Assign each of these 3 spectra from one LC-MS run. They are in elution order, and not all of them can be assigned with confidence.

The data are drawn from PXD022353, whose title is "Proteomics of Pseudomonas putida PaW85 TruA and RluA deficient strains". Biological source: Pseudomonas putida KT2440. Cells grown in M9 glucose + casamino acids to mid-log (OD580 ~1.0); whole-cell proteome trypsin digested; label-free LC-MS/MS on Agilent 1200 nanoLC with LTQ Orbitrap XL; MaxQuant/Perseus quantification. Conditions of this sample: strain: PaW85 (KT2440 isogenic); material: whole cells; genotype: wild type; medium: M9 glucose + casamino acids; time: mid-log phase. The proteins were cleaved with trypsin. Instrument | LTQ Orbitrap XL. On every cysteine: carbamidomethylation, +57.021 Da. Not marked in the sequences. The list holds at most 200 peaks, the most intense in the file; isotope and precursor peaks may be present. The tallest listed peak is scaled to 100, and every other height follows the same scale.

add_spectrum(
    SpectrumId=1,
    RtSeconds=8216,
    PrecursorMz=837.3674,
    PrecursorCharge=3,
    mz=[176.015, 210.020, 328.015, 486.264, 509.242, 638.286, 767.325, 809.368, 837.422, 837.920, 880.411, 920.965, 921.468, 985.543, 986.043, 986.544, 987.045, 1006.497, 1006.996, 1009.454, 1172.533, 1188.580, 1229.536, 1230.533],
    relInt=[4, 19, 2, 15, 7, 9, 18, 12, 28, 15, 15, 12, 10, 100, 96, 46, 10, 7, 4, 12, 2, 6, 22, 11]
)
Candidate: LHICGNNPDCVGYEIEEGNYR at M+1 0.90
Calculated mass: 2508.0798 Da
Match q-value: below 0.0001
Protein match: DNA topoisomerase 1 (topA, Q88KZ9)
Location: 683-703
Neutral mass: 2509.080 Da (M+1 peak)
Annotation: y(4) 509.242 | y(5) 638.286 | y(6) 767.325 | b(7) 809.368 | y(7) 880.411 | y(8) 1009.454 | y(10) 1229.536 | y(10) iso1 1230.533

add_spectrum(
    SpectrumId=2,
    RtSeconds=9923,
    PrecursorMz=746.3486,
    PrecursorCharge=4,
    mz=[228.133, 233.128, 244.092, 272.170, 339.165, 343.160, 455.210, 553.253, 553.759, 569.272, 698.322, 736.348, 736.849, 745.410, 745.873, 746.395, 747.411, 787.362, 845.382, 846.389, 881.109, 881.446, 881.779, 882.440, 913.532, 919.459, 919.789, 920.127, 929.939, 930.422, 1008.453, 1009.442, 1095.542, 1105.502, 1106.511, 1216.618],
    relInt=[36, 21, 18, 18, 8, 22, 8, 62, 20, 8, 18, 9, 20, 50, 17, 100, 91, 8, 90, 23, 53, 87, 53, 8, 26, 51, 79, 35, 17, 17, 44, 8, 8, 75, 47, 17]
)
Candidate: QLDPNHPWHDKTSVGYPYFESMGFK at M+2 0.55
Neutral mass: 2981.365 Da (M+2 peak)
Annotation: b(3)-H2O 339.165 | y(9)²⁺ 553.253 | y(9)²⁺ iso1 553.759 | y(5) 569.272 | y(6) 698.322 | y(7) 845.382 | y(7) iso1 846.389 | b(16)-NH3²⁺ 929.939 | y(8) 1008.453 | y(9) 1105.502 | y(9) iso1 1106.511

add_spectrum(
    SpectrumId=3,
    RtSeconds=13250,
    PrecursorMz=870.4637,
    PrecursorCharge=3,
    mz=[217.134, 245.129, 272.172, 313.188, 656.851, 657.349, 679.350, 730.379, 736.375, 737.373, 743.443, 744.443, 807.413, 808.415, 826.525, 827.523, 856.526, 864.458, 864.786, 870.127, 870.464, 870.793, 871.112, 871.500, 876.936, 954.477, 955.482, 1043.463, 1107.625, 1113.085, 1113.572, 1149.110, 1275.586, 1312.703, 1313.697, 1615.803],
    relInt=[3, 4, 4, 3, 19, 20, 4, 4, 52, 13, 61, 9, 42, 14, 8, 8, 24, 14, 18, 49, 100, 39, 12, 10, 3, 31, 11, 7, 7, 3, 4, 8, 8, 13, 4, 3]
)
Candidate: IAQASGNHYFADIINHLGTSIIPR at M+1 0.90
Calculated mass: 2607.3558 Da
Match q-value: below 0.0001
Protein match: Transcriptional regulator, GntR family (PP_3603, Q88GW4)
Location: 165-188
Neutral mass: 2608.369 Da (M+1 peak)
Annotation: y(2) 272.172 | b(3) 313.188 | y(7) 743.443 | y(7) iso1 744.443 | y(8) 856.526 | prec-NH3³⁺ 864.458 | prec-NH3³⁺ iso1 864.786 | prec³⁺ 870.127 | prec³⁺ iso1 870.464 | prec³⁺ iso2 870.793 | b(16)²⁺ 876.936 | y(10) 1107.625 | y(20)²⁺ 1113.085 | b(12) 1275.586 | b(15) 1615.803